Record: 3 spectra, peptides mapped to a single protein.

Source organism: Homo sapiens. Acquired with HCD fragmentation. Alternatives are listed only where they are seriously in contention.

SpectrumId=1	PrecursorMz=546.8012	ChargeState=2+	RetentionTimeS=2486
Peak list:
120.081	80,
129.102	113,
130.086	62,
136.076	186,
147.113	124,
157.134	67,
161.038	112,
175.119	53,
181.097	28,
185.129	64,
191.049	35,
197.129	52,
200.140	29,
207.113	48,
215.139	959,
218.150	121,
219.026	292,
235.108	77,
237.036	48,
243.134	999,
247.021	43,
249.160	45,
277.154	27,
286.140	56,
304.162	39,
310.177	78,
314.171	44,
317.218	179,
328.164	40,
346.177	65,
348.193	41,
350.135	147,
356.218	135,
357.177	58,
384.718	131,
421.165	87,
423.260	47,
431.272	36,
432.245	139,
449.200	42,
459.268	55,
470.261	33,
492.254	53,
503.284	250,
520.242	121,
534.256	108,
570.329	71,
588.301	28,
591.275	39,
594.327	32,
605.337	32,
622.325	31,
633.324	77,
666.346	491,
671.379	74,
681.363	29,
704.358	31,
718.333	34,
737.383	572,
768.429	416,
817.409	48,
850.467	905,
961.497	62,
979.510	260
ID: IELAYADVAK, 99%
Fragment matches: {"243.134": "b2", "215.139": "a2", "850.467": "y8", "737.383": "y7", "666.346": "y6", "979.510": "y9", "503.284": "y5", "136.076": "immonium Y", "317.218": "y3", "350.135": "int YAD", "432.245": "y4", "356.218": "b3", "147.113": "y1", "218.150": "y2", "129.102": "y1-H2O", "235.108": "int AY", "157.134": "int LA-CO", "185.129": "int LA", "961.497": "y9-H2O", "130.086": "y1-NH3", "357.177": "int ADVA", "286.140": "int ADV", "207.113": "int AY-CO", "314.171": "int ELA", "449.200": "int YADV", "348.193": "int LAY", "200.140": "y2-H2O"}

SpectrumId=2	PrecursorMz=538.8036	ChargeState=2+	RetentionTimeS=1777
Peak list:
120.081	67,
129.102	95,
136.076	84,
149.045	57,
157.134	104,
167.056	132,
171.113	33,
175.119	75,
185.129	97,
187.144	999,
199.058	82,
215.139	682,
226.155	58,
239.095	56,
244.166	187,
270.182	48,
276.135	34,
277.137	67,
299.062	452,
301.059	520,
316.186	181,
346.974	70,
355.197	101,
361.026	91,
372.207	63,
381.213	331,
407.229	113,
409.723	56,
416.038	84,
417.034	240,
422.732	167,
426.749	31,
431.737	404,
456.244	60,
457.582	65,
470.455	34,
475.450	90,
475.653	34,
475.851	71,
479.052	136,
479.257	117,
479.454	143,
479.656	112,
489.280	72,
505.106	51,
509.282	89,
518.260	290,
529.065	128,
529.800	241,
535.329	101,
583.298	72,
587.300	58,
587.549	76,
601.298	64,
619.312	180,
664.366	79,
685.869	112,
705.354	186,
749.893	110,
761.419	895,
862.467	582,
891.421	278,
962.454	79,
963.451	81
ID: TLTPEKYPK, 99%
Fragment matches: {"187.144": "a2", "761.419": "y6", "215.139": "b2", "862.467": "y7", "431.737": "y7^2", "381.213": "y6^2", "518.260": "int PEKY", "529.800": "parent-H2O^2", "244.166": "y2", "316.186": "b3", "422.732": "y7-H2O^2", "407.229": "y3", "535.329": "y4", "355.197": "int PEK", "129.102": "y1-H2O", "136.076": "immonium Y", "664.366": "y5", "372.207": "y6-H2O^2", "456.244": "int TPEK", "226.155": "y2-H2O"}

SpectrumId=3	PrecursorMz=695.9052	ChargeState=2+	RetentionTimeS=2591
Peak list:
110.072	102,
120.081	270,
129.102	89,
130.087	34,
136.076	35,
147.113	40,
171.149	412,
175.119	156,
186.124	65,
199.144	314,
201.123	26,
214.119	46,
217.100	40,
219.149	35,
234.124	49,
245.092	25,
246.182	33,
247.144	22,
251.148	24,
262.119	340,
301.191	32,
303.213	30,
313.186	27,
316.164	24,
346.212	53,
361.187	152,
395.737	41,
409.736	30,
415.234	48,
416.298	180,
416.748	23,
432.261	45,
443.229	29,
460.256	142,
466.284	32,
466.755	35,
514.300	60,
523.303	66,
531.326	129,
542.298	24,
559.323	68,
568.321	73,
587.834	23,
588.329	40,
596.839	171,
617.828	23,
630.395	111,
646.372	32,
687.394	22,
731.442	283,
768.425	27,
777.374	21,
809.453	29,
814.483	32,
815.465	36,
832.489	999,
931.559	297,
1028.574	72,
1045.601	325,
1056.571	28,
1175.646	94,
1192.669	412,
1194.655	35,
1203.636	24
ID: VVFNVTTVDLKR, 99%
Fragment matches: {"832.489": "y7", "171.149": "a2", "1192.669": "y10", "262.119": "int FN", "1045.601": "y9", "199.144": "b2", "931.559": "y8", "731.442": "y6", "120.081": "immonium F", "416.298": "y3", "596.839": "y10^2", "175.119": "y1", "361.187": "int VFN", "460.256": "b4", "531.326": "y4", "630.395": "y5", "1175.646": "y10-NH3", "1028.574": "y9-NH3", "559.323": "b5", "523.303": "y9^2", "186.124": "int NV-CO", "514.300": "y4-NH3", "346.212": "b3", "234.124": "int FN-CO", "214.119": "int NV", "432.261": "a4", "588.329": "y10-NH3^2", "815.465": "y7-NH3", "219.149": "int VF-CO", "646.372": "y11^2", "466.284": "y8^2", "814.483": "y7-H2O", "303.213": "y2", "443.229": "b4-NH3", "201.123": "int VT", "542.298": "b5-NH3", "416.748": "y7^2", "587.834": "y10-H2O^2", "247.144": "int VF", "687.394": "parent-NH3^2"}

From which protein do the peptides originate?
Chloride intracellular channel protein 5 (CLIC5, Q9NZA1).

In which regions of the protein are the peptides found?
VVFNVTTVDLKR (206-217), TLTPEKYPK (254-262), IELAYADVAK (396-405).

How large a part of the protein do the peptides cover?
Residue count: 31 covered of 410 total (8%).